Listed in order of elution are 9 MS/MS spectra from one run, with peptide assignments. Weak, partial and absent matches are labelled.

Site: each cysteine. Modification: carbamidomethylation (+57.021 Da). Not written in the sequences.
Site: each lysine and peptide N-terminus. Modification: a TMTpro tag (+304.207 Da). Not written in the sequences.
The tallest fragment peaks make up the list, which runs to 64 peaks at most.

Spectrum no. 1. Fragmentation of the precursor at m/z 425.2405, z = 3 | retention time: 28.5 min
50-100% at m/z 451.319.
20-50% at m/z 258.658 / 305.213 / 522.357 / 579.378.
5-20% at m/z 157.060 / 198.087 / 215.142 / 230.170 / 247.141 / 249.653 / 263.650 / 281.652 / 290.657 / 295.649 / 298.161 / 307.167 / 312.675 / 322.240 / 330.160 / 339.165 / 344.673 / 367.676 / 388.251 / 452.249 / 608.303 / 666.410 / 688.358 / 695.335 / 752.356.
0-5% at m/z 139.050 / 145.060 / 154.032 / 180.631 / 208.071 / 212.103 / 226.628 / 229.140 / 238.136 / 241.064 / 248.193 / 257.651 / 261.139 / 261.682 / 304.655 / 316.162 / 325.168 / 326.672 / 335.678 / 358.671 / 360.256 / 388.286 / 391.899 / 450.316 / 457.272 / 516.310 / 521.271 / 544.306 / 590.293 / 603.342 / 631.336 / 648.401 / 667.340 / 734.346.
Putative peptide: M[+15.9949]S[-18.0106]SSGAK - 75%; else M[+15.9949]SS[-18.0106]SGAK - 15%
Same sequence; the site is what is uncertain.
Species: Homo sapiens
Peaks accounted for, taking the likeliest candidate: 451.319 is y1 | 522.357 is y2 | 261.682 is y2++ | 579.378 is y3 | 666.410 is y4 | 452.249 is b1 | 521.271 is b2 | 608.303 is b3 | 695.335 is b4 | 752.356 is b5 | 648.401 is y4-H2O | 457.272 is b2-CH4SO | 544.306 is b3-CH4SO | 590.293 is b3-H2O | 631.336 is b4-CH4SO | 688.358 is b5-CH4SO | 734.346 is b5-H2O | 667.340 is a4 | 139.050 is internal-S[-18.0106]S-H2O | 145.060 is internal-SG | 157.060 is internal-S[-18.0106]S | 305.213 is cleaved tag

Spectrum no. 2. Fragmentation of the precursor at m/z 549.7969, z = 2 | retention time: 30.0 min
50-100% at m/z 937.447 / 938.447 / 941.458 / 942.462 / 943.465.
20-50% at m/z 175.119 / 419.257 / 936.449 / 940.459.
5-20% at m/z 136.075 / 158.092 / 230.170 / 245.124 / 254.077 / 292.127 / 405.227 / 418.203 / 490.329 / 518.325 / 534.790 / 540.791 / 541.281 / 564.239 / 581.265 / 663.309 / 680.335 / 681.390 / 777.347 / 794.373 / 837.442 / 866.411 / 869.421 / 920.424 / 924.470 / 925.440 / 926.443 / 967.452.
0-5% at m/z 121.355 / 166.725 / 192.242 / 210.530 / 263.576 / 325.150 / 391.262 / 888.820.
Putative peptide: NVYS[-18.0106]SSR - 45%; else NVYSS[-18.0106]SR - 40%
Same sequence; the site is what is uncertain.
Species: Homo sapiens
Peaks accounted for, taking the likeliest candidate: 175.119 is y1 | 418.203 is y4 | 581.265 is y5 | 680.335 is y6 | 419.257 is b1 | 518.325 is b2 | 681.390 is b3 | 837.442 is b5 | 924.470 is b6 | 158.092 is y1-NH3 | 245.124 is y2-NH3 | 564.239 is y5-NH3 | 663.309 is y6-NH3 | 391.262 is a1 | 490.329 is a2 | 540.791 is prec-H2O++ | 541.281 is prec-NH3++ | 136.075 is imm. Y

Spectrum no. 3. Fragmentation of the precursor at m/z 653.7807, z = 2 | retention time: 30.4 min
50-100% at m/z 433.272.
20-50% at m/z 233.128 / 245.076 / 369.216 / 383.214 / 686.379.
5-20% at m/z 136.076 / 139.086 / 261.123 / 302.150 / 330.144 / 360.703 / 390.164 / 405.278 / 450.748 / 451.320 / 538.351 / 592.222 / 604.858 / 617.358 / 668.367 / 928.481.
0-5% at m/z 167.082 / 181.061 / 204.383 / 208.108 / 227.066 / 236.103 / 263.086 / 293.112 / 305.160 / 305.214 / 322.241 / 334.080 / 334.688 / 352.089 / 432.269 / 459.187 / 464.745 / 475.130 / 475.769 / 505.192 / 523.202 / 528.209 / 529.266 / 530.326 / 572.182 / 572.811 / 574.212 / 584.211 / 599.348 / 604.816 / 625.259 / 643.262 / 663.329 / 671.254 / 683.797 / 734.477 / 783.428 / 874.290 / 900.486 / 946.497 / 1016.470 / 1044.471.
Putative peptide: QPSS[+79.9663]PYED - 99%
Modifications: phosphorylation on S4
Matched intensity: 56%
Backbone bonds with an ion: 5 of 7
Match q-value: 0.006
Species: Homo sapiens
Peaks accounted for: 263.086 is y2 | 523.202 is y4 | 874.290 is y7 | 433.272 is b1 | 530.326 is b2 | 617.358 is b3 | 1044.471 is b6 | 245.076 is y2-H2O | 505.192 is y4-H2O | 592.222 is y5-H3PO4 | 599.348 is b3-H2O | 686.379 is b4-H3PO4 | 783.428 is b5-H3PO4 | 946.497 is b6-H3PO4 | 405.278 is a1 | 1016.470 is a6 | 233.128 is internal-PY-CO | 261.123 is internal-PY | 293.112 is internal-YE | 334.080 is internal-PSS[+79.9663]-H2O | 352.089 is internal-PSS[+79.9663] | 390.164 is internal-PYE | 136.076 is imm. Y | 305.214 is cleaved tag

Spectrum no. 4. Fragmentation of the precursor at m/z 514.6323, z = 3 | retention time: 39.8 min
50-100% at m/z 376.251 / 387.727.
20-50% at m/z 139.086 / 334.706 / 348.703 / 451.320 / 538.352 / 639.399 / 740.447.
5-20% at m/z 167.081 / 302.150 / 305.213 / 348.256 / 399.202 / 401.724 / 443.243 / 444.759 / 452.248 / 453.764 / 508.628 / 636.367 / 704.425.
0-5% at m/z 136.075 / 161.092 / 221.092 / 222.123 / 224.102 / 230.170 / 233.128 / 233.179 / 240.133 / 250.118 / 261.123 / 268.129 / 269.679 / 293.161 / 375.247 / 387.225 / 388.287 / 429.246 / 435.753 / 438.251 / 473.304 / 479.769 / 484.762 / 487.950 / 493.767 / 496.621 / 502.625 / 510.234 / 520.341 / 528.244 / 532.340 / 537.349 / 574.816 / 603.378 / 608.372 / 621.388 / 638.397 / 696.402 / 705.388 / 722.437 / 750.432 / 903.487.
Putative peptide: APYS[-18.0106]PTTSK - 70%; else APYSPT[-18.0106]TSK - 15%
Same sequence; the site is what is uncertain.
Species: Homo sapiens
Peaks accounted for, taking the likeliest candidate: 451.320 is y1 | 538.352 is y2 | 269.679 is y2++ | 639.399 is y3 | 740.447 is y4 | 453.764 is y6++ | 376.251 is b1 | 473.304 is b2 | 636.367 is b3 | 705.388 is b4 | 903.487 is b6 | 520.341 is y2-H2O | 621.388 is y3-H2O | 722.437 is y4-H2O | 444.759 is y6-H2O++ | 574.816 is y8-H2O++ | 348.256 is a1 | 608.372 is a3 | 508.628 is prec-H2O+++ | 139.086 is internal-S[-18.0106]P-CO | 167.081 is internal-S[-18.0106]P | 233.128 is internal-PY-CO | 250.118 is internal-S[-18.0106]PT-H2O | 261.123 is internal-PY | 268.129 is internal-S[-18.0106]PT | 528.244 is internal-PYS[-18.0106]PT | 136.075 is imm. Y | 305.213 is cleaved tag

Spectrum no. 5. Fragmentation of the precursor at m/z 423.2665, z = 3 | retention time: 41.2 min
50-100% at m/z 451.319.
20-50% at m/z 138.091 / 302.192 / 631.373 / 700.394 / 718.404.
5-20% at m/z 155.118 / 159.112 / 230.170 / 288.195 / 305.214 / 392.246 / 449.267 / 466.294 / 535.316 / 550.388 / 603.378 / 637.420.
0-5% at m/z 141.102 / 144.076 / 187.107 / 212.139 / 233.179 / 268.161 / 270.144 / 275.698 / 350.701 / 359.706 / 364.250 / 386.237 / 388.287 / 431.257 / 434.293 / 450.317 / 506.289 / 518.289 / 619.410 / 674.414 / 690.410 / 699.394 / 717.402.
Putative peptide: SGS[-18.0106]ISVK - 85%
Modifications: dehydration on S3
Matched intensity: 70%
Backbone bonds with an ion: 6 of 6
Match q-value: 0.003
Species: Homo sapiens
Peaks accounted for: 451.319 is y1 | 550.388 is y2 | 275.698 is y2++ | 637.420 is y3 | 392.246 is b1 | 449.267 is b2 | 518.289 is b3 | 631.373 is b4 | 718.404 is b5 | 434.293 is y1-NH3 | 619.410 is y3-H2O | 431.257 is b2-H2O | 700.394 is b5-H2O | 364.250 is a1 | 603.378 is a4 | 690.410 is a5 | 159.112 is internal-SV-CO | 187.107 is internal-SV | 270.144 is internal-S[-18.0106]IS | 305.214 is cleaved tag

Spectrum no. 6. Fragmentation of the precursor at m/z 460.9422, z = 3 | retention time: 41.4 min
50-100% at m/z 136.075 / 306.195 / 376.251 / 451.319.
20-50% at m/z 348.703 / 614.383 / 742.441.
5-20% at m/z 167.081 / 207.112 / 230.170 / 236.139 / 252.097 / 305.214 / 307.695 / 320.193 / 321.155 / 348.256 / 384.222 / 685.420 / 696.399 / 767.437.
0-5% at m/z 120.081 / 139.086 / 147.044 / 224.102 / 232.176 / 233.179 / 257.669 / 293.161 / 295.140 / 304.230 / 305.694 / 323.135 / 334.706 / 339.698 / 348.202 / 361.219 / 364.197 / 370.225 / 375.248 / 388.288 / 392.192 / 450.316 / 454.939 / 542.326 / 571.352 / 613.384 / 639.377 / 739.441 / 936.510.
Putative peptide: APS[-18.0106]PGAYK - 85%
Modifications: dehydration on S3
Matched intensity: 64%
Backbone bonds with an ion: 6 of 7
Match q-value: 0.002
Species: Homo sapiens
Peaks accounted for: 451.319 is y1 | 614.383 is y2 | 307.695 is y2++ | 685.420 is y3 | 742.441 is y4 | 376.251 is b1 | 542.326 is b3 | 639.377 is b4 | 696.399 is b5 | 767.437 is b6 | 348.256 is a1 | 739.441 is a6 | 454.939 is prec-H2O+++ | 139.086 is internal-PS[-18.0106]-CO | 167.081 is internal-PS[-18.0106] | 224.102 is internal-S[-18.0106]PG | 295.140 is internal-S[-18.0106]PGA | 321.155 is internal-PS[-18.0106]PG | 392.192 is internal-PS[-18.0106]PGA | 136.075 is imm. Y | 305.214 is cleaved tag

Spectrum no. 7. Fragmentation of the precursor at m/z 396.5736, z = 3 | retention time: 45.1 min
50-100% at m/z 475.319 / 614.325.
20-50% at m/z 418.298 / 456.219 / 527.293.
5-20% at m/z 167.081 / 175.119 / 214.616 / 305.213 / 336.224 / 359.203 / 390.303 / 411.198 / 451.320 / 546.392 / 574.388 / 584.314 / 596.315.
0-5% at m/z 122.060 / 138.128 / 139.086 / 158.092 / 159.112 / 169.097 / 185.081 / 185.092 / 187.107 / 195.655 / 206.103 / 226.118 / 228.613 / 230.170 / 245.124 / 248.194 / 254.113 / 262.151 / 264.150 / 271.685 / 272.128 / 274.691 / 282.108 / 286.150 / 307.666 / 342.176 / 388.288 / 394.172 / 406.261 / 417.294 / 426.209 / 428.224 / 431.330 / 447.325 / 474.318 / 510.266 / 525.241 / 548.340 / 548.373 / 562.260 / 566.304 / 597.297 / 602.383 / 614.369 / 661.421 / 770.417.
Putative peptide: LGVSVS[-18.0106]PSR - 90%
Modifications: dehydration on S6
Matched intensity: 78%
Backbone bonds with an ion: 8 of 8
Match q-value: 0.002
Species: Homo sapiens
Peaks accounted for: 175.119 is y1 | 262.151 is y2 | 359.203 is y3 | 428.224 is y4 | 214.616 is y4++ | 527.293 is y5 | 264.150 is y5++ | 614.325 is y6 | 307.666 is y6++ | 770.417 is y8 | 418.298 is b1 | 475.319 is b2 | 574.388 is b3 | 661.421 is b4 | 158.092 is y1-NH3 | 245.124 is y2-NH3 | 342.176 is y3-NH3 | 411.198 is y4-NH3 | 206.103 is y4-NH3++ | 510.266 is y5-NH3 | 596.315 is y6-H2O | 597.297 is y6-NH3 | 390.303 is a1 | 447.325 is a2 | 546.392 is a3 | 139.086 is internal-S[-18.0106]P-CO | 159.112 is internal-VS-CO | 167.081 is internal-S[-18.0106]P | 169.097 is internal-VS[-18.0106] | 185.092 is internal-PS | 187.107 is internal-VS | 254.113 is internal-S[-18.0106]PS | 305.213 is cleaved tag

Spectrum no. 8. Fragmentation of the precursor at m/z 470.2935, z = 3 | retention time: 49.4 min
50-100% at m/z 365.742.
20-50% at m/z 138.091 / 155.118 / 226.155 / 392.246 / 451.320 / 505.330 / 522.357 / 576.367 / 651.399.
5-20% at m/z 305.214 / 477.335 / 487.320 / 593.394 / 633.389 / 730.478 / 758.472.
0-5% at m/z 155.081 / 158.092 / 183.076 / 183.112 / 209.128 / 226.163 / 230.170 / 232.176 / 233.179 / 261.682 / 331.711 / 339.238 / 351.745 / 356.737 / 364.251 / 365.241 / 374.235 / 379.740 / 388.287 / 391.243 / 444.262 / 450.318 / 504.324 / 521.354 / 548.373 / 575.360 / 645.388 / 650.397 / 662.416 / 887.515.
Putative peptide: SLAS[-18.0106]IEAK - 90%
Modifications: dehydration on S4
Matched intensity: 60%
Backbone bonds with an ion: 7 of 7
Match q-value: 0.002
Species: Homo sapiens
Peaks accounted for: 451.320 is y1 | 226.163 is y1++ | 522.357 is y2 | 261.682 is y2++ | 651.399 is y3 | 392.246 is b1 | 505.330 is b2 | 576.367 is b3 | 645.388 is b4 | 758.472 is b5 | 887.515 is b6 | 633.389 is y3-H2O | 374.235 is y4-NH3++ | 444.262 is y6-NH3++ | 487.320 is b2-H2O | 364.251 is a1 | 477.335 is a2 | 548.373 is a3 | 730.478 is a5 | 155.118 is internal-S[-18.0106]I-CO | 183.112 is internal-S[-18.0106]I | 305.214 is cleaved tag

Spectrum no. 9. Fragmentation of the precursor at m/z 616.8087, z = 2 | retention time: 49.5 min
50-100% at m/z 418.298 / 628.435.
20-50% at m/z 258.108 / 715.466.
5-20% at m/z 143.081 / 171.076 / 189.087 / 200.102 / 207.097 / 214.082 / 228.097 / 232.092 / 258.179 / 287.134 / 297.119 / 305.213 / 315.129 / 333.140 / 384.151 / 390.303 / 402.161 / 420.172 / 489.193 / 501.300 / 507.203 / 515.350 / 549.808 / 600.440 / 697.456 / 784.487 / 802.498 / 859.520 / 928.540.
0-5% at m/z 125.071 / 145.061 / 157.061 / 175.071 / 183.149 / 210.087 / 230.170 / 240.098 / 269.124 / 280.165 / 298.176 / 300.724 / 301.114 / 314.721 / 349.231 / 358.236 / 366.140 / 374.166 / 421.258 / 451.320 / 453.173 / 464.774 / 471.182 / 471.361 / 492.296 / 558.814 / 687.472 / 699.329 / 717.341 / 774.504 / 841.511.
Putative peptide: LPISSGS[+79.9663]TS - 98%
Modifications: phosphorylation on S7
Matched intensity: 66%
Backbone bonds with an ion: 7 of 8
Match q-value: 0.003
Species: Homo sapiens
Peaks accounted for: 207.097 is y2 | 418.298 is b1 | 515.350 is b2 | 628.435 is b3 | 715.466 is b4 | 802.498 is b5 | 859.520 is b6 | 189.087 is y2-H2O | 333.140 is y4-H3PO4 | 420.172 is y5-H3PO4 | 507.203 is y6-H3PO4 | 717.341 is y8-H3PO4 | 697.456 is b4-H2O | 784.487 is b5-H2O | 841.511 is b6-H2O | 928.540 is b7-H3PO4 | 390.303 is a1 | 600.440 is a3 | 687.472 is a4 | 774.504 is a5 | 145.061 is internal-SG | 157.061 is internal-SS-H2O | 175.071 is internal-SS | 214.082 is internal-SSG-H2O | 232.092 is internal-SSG | 280.165 is internal-PIS-H2O | 298.176 is internal-PIS | 305.213 is cleaved tag

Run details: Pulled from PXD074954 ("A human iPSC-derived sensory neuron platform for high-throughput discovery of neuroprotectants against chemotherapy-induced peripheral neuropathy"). The sample originates from Homo sapiens. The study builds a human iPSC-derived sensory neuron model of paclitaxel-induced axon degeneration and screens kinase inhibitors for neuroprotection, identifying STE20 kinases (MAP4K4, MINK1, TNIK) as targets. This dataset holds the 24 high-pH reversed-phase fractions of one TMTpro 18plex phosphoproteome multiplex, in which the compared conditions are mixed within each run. The protein sample was treated with trypsin for digestion. Tandem mass spectra were obtained on Orbitrap Ascend by means of HCD fragmentation.